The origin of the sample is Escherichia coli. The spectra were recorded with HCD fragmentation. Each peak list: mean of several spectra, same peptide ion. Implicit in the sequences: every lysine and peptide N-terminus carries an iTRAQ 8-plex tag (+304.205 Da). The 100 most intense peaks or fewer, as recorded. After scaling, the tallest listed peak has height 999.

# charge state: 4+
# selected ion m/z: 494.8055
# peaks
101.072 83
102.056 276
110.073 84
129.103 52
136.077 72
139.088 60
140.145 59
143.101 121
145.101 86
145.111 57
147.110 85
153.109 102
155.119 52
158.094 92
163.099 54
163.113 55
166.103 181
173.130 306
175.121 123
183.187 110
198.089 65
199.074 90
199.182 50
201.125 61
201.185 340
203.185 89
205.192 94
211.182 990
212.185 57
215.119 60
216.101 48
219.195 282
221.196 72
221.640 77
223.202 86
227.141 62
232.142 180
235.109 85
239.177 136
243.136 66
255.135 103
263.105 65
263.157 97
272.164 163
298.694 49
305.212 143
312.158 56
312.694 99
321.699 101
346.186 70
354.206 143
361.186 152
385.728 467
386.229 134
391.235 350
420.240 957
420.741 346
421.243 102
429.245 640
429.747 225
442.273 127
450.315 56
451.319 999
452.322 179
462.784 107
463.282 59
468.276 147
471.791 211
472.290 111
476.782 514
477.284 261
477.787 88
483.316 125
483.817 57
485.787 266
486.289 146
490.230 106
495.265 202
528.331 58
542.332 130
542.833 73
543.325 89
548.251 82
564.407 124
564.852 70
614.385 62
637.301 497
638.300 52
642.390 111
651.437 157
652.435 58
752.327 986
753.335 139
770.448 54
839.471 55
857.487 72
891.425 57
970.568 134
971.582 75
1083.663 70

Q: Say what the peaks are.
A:
451.319,y1
420.240,b5-H2O 2+
429.245,b5 2+
476.782,b6-H2O 2+
385.728,b4 2+
420.741,b5-H2O 2+ iso1
102.056,immonium E
485.787,b6 2+
477.284,b6-H2O 2+ iso1
429.747,b5 2+ iso1
452.322,y1 iso1
272.164,b2 2+
651.437,y3
486.289,b6 2+ iso1
305.212,intact tag
386.229,b4 2+ iso1
970.568,b6
542.332,b7 2+
442.273,b1
564.407,y2
642.390,b3
421.243,b5-H2O 2+ iso2
321.699,b3 2+
312.694,b3-H2O 2+
263.157,b2-H2O 2+
543.325,b2
477.787,b6-H2O 2+ iso2
110.073,immonium H
101.072,immonium Q
221.640,b1 2+
971.582,b6 iso1
542.833,b7 2+ iso1
857.487,b5
1083.663,b7
652.435,y3 iso1
839.471,b5-H2O
770.448,b4

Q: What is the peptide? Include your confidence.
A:
1. HTVQSLIIESLK (very high)

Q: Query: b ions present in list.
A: b1, b2, b3, b4, b5, b6 and b7.